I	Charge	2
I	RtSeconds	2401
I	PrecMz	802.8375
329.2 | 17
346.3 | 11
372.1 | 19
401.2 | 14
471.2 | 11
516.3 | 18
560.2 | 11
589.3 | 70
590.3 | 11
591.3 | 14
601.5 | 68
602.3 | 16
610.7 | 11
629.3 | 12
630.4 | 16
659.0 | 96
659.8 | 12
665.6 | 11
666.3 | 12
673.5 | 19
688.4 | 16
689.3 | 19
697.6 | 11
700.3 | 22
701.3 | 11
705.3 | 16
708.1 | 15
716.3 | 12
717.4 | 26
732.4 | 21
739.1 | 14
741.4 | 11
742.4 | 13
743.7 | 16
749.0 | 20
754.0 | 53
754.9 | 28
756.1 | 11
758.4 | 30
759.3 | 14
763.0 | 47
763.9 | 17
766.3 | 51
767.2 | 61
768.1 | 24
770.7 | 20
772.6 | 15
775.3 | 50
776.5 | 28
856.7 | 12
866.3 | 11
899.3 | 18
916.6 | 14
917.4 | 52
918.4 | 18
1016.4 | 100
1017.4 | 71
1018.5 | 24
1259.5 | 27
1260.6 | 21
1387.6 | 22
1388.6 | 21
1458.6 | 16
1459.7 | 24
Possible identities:
1. [+42.0106]-MDDREDLVY[+79.9663]QAK	very high, 99%
Molecular formula: C64H102N17O27PS; Calculated mass: 1603.6589 Da; Mass error: +0.9 ppm; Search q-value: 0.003; From protein: 14-3-3 protein epsilon (YWHAE, P62258); Location: 1-12
Peak assignments:
mz,ion
329.2,y(3)-NH3
346.3,y(3)
401.2,y(6)++
560.2,b(4)
589.3,y(4)
590.3,y(4) M+1
601.5,y(9)++
630.4,b(9)++
659.0,y(10)++
688.4,y(5)
689.3,b(5)
716.3,y(11)++
899.3,b(7)-H2O
916.6,y(7)
917.4,b(7)
918.4,b(7) M+1
1016.4,b(8)
1017.4,b(8) M+1
1259.5,b(9)
1260.6,b(9) M+1
1387.6,b(10)
1388.6,b(10) M+1
1458.6,b(11)

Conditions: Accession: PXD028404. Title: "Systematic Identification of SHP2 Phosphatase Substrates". Sample origin: Homo sapiens. Recorded for this sample: strain: HEK293 SHP2 knockout; material: cells; genotype: wild-type SHP2; treatment: EGF; extract: global, PT66 phosphotyrosine antibody and PolyMAC enrichment. Protease: trypsin. Fragmentation: CID; instrument: LTQ Orbitrap Velos. Fragment tolerance: 0.5 m/z.